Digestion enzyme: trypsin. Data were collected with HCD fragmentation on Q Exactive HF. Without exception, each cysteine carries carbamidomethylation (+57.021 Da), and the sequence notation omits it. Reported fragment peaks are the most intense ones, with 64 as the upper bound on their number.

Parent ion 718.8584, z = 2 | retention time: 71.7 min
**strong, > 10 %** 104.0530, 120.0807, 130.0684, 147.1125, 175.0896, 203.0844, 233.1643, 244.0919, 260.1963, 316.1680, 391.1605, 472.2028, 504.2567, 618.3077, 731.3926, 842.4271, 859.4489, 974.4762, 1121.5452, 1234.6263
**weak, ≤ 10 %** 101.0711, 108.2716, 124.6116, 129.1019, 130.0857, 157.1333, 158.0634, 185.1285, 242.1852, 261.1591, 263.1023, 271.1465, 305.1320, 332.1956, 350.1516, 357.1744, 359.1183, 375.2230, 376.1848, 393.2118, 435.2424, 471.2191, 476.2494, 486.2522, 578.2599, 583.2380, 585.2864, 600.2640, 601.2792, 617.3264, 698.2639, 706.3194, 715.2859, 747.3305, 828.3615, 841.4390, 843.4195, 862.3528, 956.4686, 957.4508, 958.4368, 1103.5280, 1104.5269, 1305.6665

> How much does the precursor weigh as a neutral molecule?
1435.702 Da [(m/z − 1.00728) × 2].

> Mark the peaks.
147.1125	y1+ +K
260.1963	y2+ +I
375.2230	y3+ +D
618.3077	y5+ +NE
731.3926	y6+ +I
859.4489	y7+ +Q
974.4762	y8+ +D
1121.5452	y9+ +F
1234.6263	y10+ +L
1305.6665	y11+ +A
203.0844	b2+ +MA
316.1680	b3+ +L
578.2599	b5+ +FD
706.3194	b6+ +Q
129.1019	y1-H2O+
130.0857	y1-NH3+
242.1852	y2-H2O+
486.2522	y4-H2O+
601.2792	y5-NH3+
841.4390	y7-H2O+
842.4271	y7-NH3+
956.4686	y8-H2O+
957.4508	y8-NH3+
1103.5280	y9-H2O+
1104.5269	y9-NH3+
175.0896	a2+
157.1333	internal AL-CO
185.1285	internal AL
233.1643	internal LF-CO
244.0919	internal DQ
261.1591	internal LF
263.1023	internal FD
332.1956	internal ALF
357.1744	internal DQI
359.1183	internal NED
376.1848	internal LFD
391.1605	internal FDQ
471.2191	internal DQIN
472.2028	internal INED
101.0711	imm Q
104.0530	imm M
120.0807	imm F

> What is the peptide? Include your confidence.
MALFDQINEDIK
Probability correct: 99%

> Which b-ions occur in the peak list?
b2, b3, b5 and b6.